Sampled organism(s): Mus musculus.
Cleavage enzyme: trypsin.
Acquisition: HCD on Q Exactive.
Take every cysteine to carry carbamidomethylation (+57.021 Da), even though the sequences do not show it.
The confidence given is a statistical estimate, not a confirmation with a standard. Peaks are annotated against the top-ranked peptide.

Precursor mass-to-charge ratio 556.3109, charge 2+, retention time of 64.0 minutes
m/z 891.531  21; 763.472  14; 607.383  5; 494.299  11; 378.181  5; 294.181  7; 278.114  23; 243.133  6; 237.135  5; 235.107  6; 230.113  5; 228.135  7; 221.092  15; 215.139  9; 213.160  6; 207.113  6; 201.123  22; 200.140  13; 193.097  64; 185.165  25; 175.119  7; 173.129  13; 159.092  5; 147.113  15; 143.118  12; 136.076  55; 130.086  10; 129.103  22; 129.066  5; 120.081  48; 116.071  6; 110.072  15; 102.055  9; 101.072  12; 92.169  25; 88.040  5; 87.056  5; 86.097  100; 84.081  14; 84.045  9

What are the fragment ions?
147.113 (y1 +K) | 294.181 (y2 +F) | 494.299 (y4 +TV) | 607.383 (y5 +I) | 763.472 (y7 +GV) | 891.531 (y9 +GA) | 221.092 (b2 +GY) | 278.114 (b3 +G) | 129.103 (y1-18) | 130.086 (y1-17) | 193.097 (a2) | 101.072 (internal GA-28) | 129.066 (internal GA) | 173.129 (internal TV-28) | 185.165 (internal VI-28) | 201.123 (internal TV) | 213.160 (internal VI) | 215.139 (internal IT) | 228.135 (internal AGV) | 84.081 (immonium K-17) | 86.097 (immonium L/I) | 120.081 (immonium F) | 136.076 (immonium Y)

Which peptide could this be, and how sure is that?
1. GYGAGVITVFK, 0.99

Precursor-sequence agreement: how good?
The m/z should be 556.3109 in theory, so the error is -0.1 ppm.

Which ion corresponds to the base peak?
The peak at m/z 86.097 is the ion immonium L/I, which here means the immonium ion of leucine or isoleucine.